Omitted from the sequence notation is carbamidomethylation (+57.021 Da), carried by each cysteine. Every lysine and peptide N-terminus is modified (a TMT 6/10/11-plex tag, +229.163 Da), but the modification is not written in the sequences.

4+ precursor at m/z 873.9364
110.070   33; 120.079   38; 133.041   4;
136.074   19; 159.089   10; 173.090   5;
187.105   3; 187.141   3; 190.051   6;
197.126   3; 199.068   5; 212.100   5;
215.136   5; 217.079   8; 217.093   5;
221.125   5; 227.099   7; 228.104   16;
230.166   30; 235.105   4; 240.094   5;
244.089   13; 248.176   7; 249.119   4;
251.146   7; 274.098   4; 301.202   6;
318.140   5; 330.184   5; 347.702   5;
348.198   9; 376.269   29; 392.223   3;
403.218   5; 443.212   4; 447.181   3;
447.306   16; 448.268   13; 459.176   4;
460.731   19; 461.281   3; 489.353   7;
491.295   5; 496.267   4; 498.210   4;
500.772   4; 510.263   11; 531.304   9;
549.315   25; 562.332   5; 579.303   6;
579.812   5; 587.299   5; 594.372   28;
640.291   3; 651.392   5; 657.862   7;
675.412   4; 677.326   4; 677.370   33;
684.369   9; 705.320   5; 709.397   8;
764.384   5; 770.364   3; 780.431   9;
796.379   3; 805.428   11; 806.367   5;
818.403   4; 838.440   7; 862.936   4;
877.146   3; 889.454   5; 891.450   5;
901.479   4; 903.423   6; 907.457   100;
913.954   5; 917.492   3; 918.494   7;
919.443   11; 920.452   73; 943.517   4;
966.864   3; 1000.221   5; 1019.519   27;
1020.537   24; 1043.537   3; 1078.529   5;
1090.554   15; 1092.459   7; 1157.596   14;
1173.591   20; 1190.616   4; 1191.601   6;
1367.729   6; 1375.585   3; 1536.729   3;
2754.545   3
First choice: AFTQQDVATFSELTGDANPLHLS(-h2o)EDFAK (very likely, 90%)
PTMs: dehydration on S23
Formula: C151[13C]8H240N36[15N]2O50
Backbone bonds with an ion: 19 of 27
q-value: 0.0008
From protein: Hydroxyacyl-thioester dehydratase type 2 (Rpp14, J3QMX0)
Residues: 37-64
Organism: Mus musculus
Order not shown by the fragments: F10-T14, G15-N18, P19-L20
Ions assigned: immonium H (110.070) | immonium F (120.079) | int. AT (173.090) | int. LT-CO (187.141) | int. LT-H2O (197.126) | int. S(-h2o)E (199.068) | int. NP (212.100) | int. LT (215.136) | int. SE (217.079) | int. FS-H2O (217.093) | int. FT-CO (221.125) | intact tag (230.166) | int. FS (235.105) | int. QD (244.089) | int. FT (249.119) | int. LH (251.146) | int. TGD (274.098) | b_1 (301.202) | int. PLH (348.198) | y_1 (376.269) | y_2 (447.306) | b_2 (448.268) | int. PLHL (461.281) | b_3-H2O (531.304) | b_3 (549.315) | y_8(2+) (579.303) | y_3 (594.372) | b_4 (677.370) | y_10(2+) (684.369) | y_4 (709.397) | b_5 (805.428) | y_5 (838.440) | y_14(2+) (862.936) | y_6-H2O (889.454) | b_6-NH3 (903.423) | y_6 (907.457) | b_6 (920.452) | b_7 (1019.519) | y_7 (1020.537) | b_8 (1090.554) | y_8 (1157.596) | b_9-H2O (1173.591) | b_9 (1191.601) | y_10 (1367.729) | b_12-H2O (1536.729)

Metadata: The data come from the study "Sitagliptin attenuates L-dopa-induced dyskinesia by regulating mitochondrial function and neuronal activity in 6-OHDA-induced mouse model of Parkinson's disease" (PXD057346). Biological source: Mus musculus. Conditions of this sample: run type: fraction series; material: striatum; mixed conditions: vehicle + L-dopa and sitagliptin + L-dopa; fraction: fraction 09. Cleavage enzyme: trypsin. Precursors were fragmented using HCD; instrument: Orbitrap Exploris 240.